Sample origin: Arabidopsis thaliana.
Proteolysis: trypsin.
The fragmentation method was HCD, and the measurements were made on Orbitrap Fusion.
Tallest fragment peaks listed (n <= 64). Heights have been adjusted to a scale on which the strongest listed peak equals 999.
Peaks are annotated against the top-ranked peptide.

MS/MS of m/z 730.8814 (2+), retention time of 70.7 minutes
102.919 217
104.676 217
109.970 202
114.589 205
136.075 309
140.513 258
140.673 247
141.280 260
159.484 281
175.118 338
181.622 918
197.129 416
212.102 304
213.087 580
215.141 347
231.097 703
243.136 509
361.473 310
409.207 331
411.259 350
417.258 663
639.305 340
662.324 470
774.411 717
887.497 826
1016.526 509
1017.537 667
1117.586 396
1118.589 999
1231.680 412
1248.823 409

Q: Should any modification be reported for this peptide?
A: No reportable modification.

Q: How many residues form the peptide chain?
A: Peptide length = 12 residues.

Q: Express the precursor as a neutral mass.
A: 1459.748 Da, found by subtracting 1.00728 from the m/z and multiplying the difference by 2.

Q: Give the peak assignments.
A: y3 417.258 | y6 774.411 | y7 887.497 | y8 1016.526 | y9 1117.586 | b2 231.097 | b2-H2O 213.087

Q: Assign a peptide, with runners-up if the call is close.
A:
1) ETLTELIEDNRK	very high, 99%

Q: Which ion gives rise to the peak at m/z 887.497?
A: m/z 887.497 represents y7, namely the last 7 residues (LIEDNRK), charge 1+.

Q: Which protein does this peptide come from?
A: UDP-glycosyltransferase 75D1 (UGT75D1, O23406), residues 107 to 118; it is shared, with other genes numbering 3.

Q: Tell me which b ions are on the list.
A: b2.